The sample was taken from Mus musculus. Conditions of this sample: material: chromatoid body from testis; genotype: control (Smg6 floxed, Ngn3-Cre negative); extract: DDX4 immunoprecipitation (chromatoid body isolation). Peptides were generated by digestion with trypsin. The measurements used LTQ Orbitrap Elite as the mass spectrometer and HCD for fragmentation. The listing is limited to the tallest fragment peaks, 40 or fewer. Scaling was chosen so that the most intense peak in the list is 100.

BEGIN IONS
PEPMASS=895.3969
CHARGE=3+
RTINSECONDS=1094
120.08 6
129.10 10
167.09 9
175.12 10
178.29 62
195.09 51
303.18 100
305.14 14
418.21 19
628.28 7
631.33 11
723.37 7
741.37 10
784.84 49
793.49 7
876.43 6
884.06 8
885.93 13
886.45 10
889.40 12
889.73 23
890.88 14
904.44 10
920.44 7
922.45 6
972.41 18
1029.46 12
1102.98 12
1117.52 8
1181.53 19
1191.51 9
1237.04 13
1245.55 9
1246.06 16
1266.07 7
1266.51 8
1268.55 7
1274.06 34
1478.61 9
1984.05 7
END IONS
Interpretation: HGQGTFIYPDGSRYEGEWADDQR, probability 0.90
Mods: none; Elemental formula: C117H162N34O40; Calculated monoisotopic mass: 2683.1688 Da; Matched intensity: 69%; Bonds covered: 10 of 22; Source protein: Radial spoke head 1 homolog (Rsph1, Q8VIG3); Taxon: Mus musculus; Precursor neutral mass: 2683.169 Da; Residues whose order the peaks leave open: G4-F6, P9-D10, G11-D20
Marked peaks:
mz,ion
175.12,y1
303.18,y2
418.21,y3
784.84,y13(2+)
890.88,y15(2+)
972.41,y16(2+)
1181.53,y20(2+)
1245.55,y21(2+)
1274.06,y22(2+)
195.09,b2
628.28,b6
741.37,b7
904.44,b8
1191.51,b21(2+)
1237.04,y21-17(2+)
305.14,b3-18
723.37,b7-18
167.09,a2
876.43,a8
889.40,precursor-18(3+)
889.73,precursor-17(3+)
120.08,Imm-F
1246.06,y21(2+)+i